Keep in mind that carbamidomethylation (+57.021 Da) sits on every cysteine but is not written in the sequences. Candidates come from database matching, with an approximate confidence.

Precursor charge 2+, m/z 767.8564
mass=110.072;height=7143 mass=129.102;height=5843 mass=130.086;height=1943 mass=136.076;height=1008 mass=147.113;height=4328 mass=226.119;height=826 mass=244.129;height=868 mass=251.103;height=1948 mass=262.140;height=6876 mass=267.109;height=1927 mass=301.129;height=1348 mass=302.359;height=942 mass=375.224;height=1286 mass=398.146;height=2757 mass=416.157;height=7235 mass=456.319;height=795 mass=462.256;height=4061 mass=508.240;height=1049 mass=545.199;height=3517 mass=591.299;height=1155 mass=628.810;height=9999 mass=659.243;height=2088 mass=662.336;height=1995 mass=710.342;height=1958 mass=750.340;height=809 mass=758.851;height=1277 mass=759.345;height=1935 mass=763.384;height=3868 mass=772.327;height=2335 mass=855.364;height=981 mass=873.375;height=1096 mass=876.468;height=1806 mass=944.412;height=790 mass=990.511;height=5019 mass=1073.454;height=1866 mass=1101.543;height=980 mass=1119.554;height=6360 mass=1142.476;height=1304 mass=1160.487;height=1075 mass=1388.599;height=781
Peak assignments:
y1 +K 147.113
y2 +D 262.140
y3 +I 375.224
y4 +S 462.256
y5 +E 591.299
y6 +A 662.336
y7 +T 763.384
y8 +L 876.468
y9 +N 990.511
y10 +E 1119.554
y11^2 +H 628.810
y12^2 +Y 710.342
b3 +DYH 416.157
b4 +E 545.199
b5 +N 659.243
b6 +L 772.327
b7 +T 873.375
b8 +A 944.412
b9 +E 1073.454
b10 +S 1160.487
b12 +ID 1388.599
y1-H2O 129.102
y1-NH3 130.086
y2-H2O 244.129
y10-H2O 1101.543
b3-H2O 398.146
b7-H2O 855.364
b10-H2O 1142.476
a2 251.103
prec-H2O^2 758.851
prec-NH3^2 759.345
internal HE 267.109
internal YH 301.129
imm. H 110.072
imm. Y 136.076
Peptide: DYHENLTAESIDK
Confidence in the match: confident
Modified residues: none
Mass error: +2.3 ppm
Share of listed intensity explained: 96%
Bonds covered: 12 of 12
Precursor neutral mass: 1533.698 Da

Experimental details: The sample was sourced from Legionella pneumophila. The proteins underwent trypsin digestion. Spectra were acquired by HCD fragmentation; the instrument was Q Exactive.